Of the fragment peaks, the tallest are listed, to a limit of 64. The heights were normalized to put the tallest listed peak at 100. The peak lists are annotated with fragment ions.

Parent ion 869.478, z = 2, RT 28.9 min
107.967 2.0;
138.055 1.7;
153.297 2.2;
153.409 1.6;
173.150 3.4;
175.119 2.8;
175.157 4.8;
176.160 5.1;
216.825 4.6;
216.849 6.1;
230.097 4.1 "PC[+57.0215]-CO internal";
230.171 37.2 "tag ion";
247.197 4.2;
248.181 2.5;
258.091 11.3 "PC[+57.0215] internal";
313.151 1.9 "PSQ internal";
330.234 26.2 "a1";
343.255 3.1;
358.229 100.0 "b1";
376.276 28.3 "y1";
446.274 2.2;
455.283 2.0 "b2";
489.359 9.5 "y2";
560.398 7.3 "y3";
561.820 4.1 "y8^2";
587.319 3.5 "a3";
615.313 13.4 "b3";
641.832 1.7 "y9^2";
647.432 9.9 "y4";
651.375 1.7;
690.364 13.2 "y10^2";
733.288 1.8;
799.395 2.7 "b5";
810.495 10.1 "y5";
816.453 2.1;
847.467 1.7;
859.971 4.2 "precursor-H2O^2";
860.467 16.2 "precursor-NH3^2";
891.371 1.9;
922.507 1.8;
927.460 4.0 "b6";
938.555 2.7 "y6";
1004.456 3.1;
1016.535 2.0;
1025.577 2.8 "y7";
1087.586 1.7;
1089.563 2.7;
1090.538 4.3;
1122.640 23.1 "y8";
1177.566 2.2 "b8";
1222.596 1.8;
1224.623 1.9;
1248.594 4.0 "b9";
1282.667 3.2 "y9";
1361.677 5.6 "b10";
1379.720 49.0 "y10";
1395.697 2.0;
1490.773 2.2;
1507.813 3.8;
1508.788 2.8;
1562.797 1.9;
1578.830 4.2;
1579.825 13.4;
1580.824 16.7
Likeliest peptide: [+229.1629]-QPC[+57.0215]PSQYSAIK[+229.1629] at M+1 (confidence 0.90)
Mods: a TMT 6/10/11-plex tag on the N-terminus, carbamidomethylation on C3 and a TMT 6/10/11-plex tag on K11 | Monoisotopic mass: 1735.9333 Da | Explained intensity: 77% | Backbone bonds with an ion: 10 of 10 | Measured neutral mass: 1736.941 Da (M+1 peak) | Order taken from the database: none

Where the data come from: Species: Rattus norvegicus. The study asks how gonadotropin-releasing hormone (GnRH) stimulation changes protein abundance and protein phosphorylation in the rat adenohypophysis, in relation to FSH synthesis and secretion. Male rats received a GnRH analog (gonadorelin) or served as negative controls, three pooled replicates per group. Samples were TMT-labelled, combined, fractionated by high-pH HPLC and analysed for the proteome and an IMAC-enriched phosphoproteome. Sample conditions: material: adenohypophysis; multiplexed conditions: negative control and GnRH (gonadorelin) treated. The proteins were cleaved with trypsin. Note that the data were acquired on Q Exactive HF with HCD fragmentation.